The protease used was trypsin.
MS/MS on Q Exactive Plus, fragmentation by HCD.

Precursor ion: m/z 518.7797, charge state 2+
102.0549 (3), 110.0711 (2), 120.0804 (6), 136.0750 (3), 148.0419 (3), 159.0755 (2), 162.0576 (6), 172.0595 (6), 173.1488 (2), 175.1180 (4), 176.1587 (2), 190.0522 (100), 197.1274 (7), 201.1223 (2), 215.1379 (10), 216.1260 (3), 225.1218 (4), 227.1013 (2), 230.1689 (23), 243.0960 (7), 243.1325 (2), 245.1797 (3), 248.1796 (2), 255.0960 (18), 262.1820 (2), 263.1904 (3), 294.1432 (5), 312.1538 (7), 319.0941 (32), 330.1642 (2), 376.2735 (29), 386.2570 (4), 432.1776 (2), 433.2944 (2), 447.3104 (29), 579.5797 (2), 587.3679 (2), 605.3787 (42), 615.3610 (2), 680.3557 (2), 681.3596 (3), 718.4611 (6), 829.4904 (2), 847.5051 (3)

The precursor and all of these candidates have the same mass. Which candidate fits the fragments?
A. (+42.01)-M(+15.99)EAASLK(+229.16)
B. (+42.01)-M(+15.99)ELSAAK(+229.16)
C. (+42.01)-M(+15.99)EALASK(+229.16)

Chosen: B ((+42.01)-M(+15.99)ELSAAK(+229.16)). How many b and y ions match? 5 for A, 8 for B and 5 for C.

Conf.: 0.99
Labelled peaks:
190.0522	b1
605.3787	y4
319.0941	b2
447.3104	y2
376.2735	y1
230.1689	tag ion
255.0960	b2-CH4SO
215.1379	int EL-CO
312.1538	int ELS-H2O
718.4611	y5
162.0576	a1
225.1218	int EL-H2O
847.5051	y6
102.0549	immonium E
159.0755	int SA
201.1223	int LS
432.1776	b3
829.4904	y6-H2O
330.1642	int ELS
243.1325	int EL
587.3679	y4-H2O